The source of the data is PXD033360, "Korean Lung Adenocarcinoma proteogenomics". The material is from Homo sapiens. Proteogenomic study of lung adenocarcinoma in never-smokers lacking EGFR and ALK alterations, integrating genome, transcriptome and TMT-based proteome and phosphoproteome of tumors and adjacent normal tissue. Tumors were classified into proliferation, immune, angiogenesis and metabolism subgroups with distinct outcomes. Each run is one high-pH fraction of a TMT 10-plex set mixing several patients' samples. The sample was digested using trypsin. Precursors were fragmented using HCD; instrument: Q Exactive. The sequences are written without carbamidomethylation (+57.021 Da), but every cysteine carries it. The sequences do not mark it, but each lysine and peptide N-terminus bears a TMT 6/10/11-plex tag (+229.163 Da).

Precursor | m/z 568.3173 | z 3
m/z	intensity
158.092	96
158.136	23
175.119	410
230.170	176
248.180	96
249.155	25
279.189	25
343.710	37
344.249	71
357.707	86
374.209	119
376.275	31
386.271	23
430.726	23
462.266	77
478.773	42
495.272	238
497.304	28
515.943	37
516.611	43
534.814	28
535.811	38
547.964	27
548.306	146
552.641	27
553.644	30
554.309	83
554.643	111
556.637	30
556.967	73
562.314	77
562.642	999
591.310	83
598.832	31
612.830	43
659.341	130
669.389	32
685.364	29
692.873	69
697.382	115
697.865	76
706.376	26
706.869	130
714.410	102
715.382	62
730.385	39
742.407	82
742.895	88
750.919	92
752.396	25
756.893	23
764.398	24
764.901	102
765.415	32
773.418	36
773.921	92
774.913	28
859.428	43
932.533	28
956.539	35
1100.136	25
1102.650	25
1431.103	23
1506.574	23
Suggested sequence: RQAEIERETSVR, near certain, 99%
Mods: only the fixed ones
Molecular formula: C67[13C]4H124N23[15N]O24
Mass error: -1.4 ppm
Share of listed intensity explained: 65%
Taxon: Homo sapiens
Residues the ladder does not order: Q2-E4, I5-E6, T9-S10
Interpreted peaks: 158.092 [y1-NH3], 175.119 [y1], 230.170 [cleaved tag], 249.155 [b2-NH3++], 357.707 [b4++], 374.209 [y6++], 386.271 [b1], 462.266 [y4], 478.773 [b6++], 495.272 [y8++], 497.304 [b2-NH3], 548.306 [b7-NH3++], 562.314 [precursor-H2O+++], 562.642 [precursor-NH3+++], 591.310 [y5], 612.830 [b8-NH3++], 659.341 [y11++], 697.382 [b4-NH3], 706.376 [b10-H2O++], 706.869 [b10-NH3++], 714.410 [b4], 715.382 [b10++], 730.385 [y6-NH3], 859.428 [y7-NH3], 956.539 [b6]